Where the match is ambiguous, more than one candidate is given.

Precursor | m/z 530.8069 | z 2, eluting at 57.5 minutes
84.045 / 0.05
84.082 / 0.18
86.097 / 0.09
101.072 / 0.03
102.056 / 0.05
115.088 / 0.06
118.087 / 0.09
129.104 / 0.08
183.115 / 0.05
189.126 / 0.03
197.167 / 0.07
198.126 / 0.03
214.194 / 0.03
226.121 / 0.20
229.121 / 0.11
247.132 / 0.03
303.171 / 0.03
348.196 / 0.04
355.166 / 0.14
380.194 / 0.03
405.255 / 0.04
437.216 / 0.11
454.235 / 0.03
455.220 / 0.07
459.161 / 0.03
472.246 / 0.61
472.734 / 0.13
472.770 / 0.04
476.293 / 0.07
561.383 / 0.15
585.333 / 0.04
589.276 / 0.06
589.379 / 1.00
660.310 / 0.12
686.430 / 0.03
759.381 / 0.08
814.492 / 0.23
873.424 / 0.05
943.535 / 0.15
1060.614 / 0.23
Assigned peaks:
589.379  b(5)
472.246  y(4)
1060.614  prec
814.492  b(7)
226.121  PQ internal
84.082  immonium K-NH3
561.383  a(5)
943.535  b(8)
355.166  PQE internal
229.121  y(2)-H2O
86.097  immonium L/I
118.087  y(1)
476.293  b(4)
455.220  y(4)-NH3
84.045  immonium E-H2O
102.056  immonium E
348.196  IYA internal
585.333  y(5)
405.255  b(3)
686.430  b(6)
247.132  y(2)
214.194  a(2)
101.072  immonium Q
198.126  PQ-CO internal
454.235  y(4)-H2O
Proposed peptides:
1. KIYAIPQEV [confident, 99%]
Modifications: none
Molecular formula: C50H81N11O14
Theoretical neutral mass: 1059.5964 Da
Intensity explained: 79%
Backbone bonds with an ion: 6 of 8
Source protein: Hexokinase-2 (HK2, P52789)
Position in protein: 558-566
Measured neutral mass: 1059.599 Da

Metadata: Species: Homo sapiens. Recorded for this sample: run type: fraction series; strain: SK-N-MC expressing HLA-A*02:01; material: cells; health: Ewing sarcoma; treatment: untreated; extract: HLA class I peptides (bb7.2 immunoprecipitation); fraction: 9. Peptides analyzed as is, no protease digest. The measurements were made on Orbitrap Fusion.